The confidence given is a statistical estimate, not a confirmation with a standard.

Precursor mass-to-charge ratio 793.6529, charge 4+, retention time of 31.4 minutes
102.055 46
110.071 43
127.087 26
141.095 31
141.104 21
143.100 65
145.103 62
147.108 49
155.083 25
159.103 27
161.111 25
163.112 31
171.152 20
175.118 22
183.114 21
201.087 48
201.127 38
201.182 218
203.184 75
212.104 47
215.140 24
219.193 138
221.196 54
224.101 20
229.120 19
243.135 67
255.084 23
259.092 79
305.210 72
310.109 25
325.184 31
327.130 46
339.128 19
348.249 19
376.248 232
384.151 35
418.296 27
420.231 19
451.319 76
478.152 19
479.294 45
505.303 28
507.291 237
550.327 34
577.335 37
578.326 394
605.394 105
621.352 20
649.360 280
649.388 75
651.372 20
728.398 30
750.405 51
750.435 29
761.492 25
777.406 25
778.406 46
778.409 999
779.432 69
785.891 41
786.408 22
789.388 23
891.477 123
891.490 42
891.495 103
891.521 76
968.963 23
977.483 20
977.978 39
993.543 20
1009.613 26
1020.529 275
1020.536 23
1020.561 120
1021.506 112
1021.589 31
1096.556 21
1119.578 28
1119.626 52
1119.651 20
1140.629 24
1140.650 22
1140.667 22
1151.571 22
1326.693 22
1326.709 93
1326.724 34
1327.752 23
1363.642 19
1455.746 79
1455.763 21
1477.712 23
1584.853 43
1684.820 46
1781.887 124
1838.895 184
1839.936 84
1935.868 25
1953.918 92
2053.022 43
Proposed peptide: (itraq8)-AMAAEIEVVDGPNDEGEMFTRPGK(itraq8)
Probability correct: 0.99
PTMs: an iTRAQ 8-plex tag on the N-terminus and an iTRAQ 8-plex tag on K24; Calculated mass: 3170.5838 Da; Mass error: -0.4 ppm; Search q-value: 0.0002; Measured neutral mass: 3170.582 Da; Residues whose order the peaks leave open: G16-E17, F19-T20, P22-G23
Fragment ions:
y1	451.319
y3	605.394
y4	761.492
y6	1009.613
y6^2+	505.303
y7	1140.650
y9	1326.709
y10	1455.763
y11^2+	785.891
y12	1684.820
y13	1781.887
y14	1838.895
y15	1953.918
y15^2+	977.483
y16	2053.022
b1	376.248
b2	507.291
b3	578.326
b4	649.360
b5	778.406
b6	891.490
b7	1020.536
y15-NH3^2+	968.963
a1	348.249
a2	479.294
a3	550.327
precursor-NH3^4+	789.388
PND internal	327.130
DGPN internal	384.151
imm(E)	102.055
whole tag	305.210
y15^2+ isotope	977.978

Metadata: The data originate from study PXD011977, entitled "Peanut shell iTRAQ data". The material is from Arachis hypogaea. Recorded for this sample: run type: fraction series; material: shell; extract: high-pH reversed-phase peptide fraction; itraq channels: mixed treatment conditions. The enzyme used for digestion was trypsin. Tandem mass spectra were obtained on TripleTOF 5600.